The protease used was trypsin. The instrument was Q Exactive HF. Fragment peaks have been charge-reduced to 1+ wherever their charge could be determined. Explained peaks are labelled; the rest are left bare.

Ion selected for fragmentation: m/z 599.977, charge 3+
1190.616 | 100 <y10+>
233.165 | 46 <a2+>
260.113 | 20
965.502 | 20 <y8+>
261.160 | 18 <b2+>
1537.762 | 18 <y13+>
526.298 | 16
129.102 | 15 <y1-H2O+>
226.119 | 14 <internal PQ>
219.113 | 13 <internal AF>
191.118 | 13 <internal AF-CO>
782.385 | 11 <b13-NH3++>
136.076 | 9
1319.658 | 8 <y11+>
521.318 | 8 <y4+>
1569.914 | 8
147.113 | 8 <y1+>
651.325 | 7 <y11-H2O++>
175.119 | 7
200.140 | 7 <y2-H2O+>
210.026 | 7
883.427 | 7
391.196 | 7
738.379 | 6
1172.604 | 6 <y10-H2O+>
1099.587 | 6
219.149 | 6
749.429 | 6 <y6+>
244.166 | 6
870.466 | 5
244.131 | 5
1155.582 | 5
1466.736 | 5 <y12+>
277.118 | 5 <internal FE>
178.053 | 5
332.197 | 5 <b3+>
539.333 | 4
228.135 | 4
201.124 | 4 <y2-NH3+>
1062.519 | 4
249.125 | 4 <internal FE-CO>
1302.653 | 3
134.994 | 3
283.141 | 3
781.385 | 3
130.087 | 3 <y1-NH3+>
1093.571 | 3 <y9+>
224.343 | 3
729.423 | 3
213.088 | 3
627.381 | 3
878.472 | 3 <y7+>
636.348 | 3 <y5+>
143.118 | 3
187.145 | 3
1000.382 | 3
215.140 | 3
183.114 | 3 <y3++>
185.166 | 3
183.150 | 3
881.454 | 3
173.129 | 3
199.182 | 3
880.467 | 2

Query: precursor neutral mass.
First m/z − 1.00728, then × 3: 1796.909 Da.

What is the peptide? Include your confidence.
FLAFEPQSEIDRFAK
Confidence: secure

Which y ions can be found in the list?
y1, y3, y4, y5, y6, y7, y8, y9, y10, y11, y12 and y13.

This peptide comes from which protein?
Suppressor of yeast profilin deletion (SYP1, P25623, Saccharomyces cerevisiae), residues 228 to 242.